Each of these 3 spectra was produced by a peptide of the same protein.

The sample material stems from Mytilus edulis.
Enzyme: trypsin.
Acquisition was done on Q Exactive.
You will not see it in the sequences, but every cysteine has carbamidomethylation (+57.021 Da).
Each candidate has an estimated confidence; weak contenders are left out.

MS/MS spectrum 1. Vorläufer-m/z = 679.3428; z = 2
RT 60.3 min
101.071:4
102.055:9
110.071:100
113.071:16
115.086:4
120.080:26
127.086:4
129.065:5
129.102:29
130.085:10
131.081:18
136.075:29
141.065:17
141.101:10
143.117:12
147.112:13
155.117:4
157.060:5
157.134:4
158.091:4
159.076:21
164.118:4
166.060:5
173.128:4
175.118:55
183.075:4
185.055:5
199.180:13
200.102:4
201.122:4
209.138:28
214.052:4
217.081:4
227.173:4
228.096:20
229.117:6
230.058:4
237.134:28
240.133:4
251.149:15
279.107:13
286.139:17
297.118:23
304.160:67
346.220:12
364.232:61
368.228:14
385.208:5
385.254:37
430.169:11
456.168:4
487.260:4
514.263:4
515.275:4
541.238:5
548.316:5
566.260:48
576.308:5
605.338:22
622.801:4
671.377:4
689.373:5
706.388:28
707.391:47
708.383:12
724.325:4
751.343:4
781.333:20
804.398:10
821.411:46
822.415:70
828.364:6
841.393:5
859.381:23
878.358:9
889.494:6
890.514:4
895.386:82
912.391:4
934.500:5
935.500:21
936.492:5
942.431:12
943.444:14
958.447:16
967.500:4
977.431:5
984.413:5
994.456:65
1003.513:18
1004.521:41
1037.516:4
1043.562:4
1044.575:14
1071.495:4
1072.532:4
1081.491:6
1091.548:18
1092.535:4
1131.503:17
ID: ILHVNGFSADER 90%
Explained peaks:
ion	m/z
immonium E	102.055
immonium H	110.071
immonium F	120.080
y1-NH3+	158.091
y1+	175.118
a2+	199.180
b2+	227.173
y2+	304.160
b3-H2O+	346.220
b3+	364.232
y10++	566.260
y11++	622.801
y6+	724.325
y8-NH3+	878.358
y8+	895.386
y9-NH3+	977.431
y9+	994.456
y10+	1131.503

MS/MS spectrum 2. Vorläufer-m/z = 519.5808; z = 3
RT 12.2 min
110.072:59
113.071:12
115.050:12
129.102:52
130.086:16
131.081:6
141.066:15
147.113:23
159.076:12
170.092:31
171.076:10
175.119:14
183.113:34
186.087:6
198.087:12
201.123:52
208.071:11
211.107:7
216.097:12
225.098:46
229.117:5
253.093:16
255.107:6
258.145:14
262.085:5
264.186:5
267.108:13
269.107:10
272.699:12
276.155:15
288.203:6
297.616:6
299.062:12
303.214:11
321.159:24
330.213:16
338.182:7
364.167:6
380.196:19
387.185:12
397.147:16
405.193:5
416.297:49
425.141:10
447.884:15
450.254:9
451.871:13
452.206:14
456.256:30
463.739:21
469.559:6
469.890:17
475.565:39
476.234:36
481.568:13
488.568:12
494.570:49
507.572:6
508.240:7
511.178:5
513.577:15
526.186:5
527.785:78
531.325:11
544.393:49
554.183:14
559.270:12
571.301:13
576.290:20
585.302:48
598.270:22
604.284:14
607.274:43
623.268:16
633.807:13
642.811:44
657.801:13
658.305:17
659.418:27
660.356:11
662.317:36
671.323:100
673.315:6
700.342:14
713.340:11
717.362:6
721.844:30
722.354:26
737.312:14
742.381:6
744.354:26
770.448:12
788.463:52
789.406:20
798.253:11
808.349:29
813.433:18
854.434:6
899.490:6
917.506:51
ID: GGTGDDHEEDKLRK 99%
Explained peaks:
ion	m/z
immonium H	110.072
b2+	115.050
y1-H2O+	129.102
y1-NH3+	130.086
internal GT-CO	131.081
internal GT-H2O	141.066
y1+	147.113
internal GT	159.076
b3-H2O+	198.087
b3+	216.097
internal DH-CO	225.098
internal DH	253.093
b4-H2O+	255.107
y4-NH3++	264.186
internal HE	267.108
y4++	272.699
y2+	303.214
y5++	330.213
y3+	416.297
internal GDDH	425.141
y11+++	447.884
y7-H2O++	450.254
y12+++	481.568
internal DHEE	511.178
parent-H2O+++	513.577
y8++	527.785
y4+	544.393
y9-H2O++	576.290
y9++	585.302
y10-H2O++	633.807
y10++	642.811
y5+	659.418
y11-H2O++	662.317
y11++	671.323
y12++	721.844
y6-H2O+	770.448
y6+	788.463
y7-H2O+	899.490
y7+	917.506

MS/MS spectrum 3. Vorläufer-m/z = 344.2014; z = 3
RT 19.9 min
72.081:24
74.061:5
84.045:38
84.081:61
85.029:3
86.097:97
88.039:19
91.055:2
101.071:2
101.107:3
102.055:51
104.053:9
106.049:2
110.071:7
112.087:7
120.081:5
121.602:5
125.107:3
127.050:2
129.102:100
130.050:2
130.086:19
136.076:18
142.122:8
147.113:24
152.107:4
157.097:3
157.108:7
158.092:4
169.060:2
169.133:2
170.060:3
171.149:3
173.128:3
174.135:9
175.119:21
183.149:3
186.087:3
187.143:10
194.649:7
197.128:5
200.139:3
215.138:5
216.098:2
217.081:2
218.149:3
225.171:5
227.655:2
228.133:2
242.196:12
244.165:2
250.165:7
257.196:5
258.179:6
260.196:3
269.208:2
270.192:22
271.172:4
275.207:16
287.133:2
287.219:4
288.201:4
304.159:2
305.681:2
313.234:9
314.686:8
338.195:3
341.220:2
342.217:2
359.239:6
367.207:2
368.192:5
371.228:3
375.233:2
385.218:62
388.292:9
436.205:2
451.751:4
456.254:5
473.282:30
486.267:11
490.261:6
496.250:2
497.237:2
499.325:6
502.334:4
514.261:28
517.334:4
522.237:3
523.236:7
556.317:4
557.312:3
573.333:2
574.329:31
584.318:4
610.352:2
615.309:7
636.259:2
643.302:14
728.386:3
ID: RIDEELKK 99%
Explained peaks:
ion	m/z
y1++	74.061
immonium E-H2O	84.045
immonium K-NH3	84.081
immonium L/I	86.097
immonium D	88.039
immonium K	101.107
immonium E	102.055
immonium R-NH3	112.087
y1-H2O+	129.102
y1-NH3+	130.086
y1+	147.113
y3++	194.649
a2+	242.196
y4-H2O++	250.165
y2-H2O+	257.196
y2-NH3+	258.179
b2+	270.192
y2+	275.207
y5-H2O++	314.686
parent-H2O+++	338.195
b3-H2O+	367.207
b3-NH3+	368.192
internal ELK	371.228
b3+	385.218
y3+	388.292
a4+	486.267
b4-H2O+	496.250
b4-NH3+	497.237
y4-H2O+	499.325
b4+	514.261
y4+	517.334
a5+	615.309
b5+	643.302

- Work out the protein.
  Guanine nucleotide-binding protein G(s) subunit alpha (MEDL_2526, A0A8S3PWI3).

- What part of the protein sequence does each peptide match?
  GGTGDDHEEDKLRK (8-21), RIDEELKK (26-33), ILHVNGFSADER (63-74).

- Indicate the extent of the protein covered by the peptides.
  34/193 residues (18%).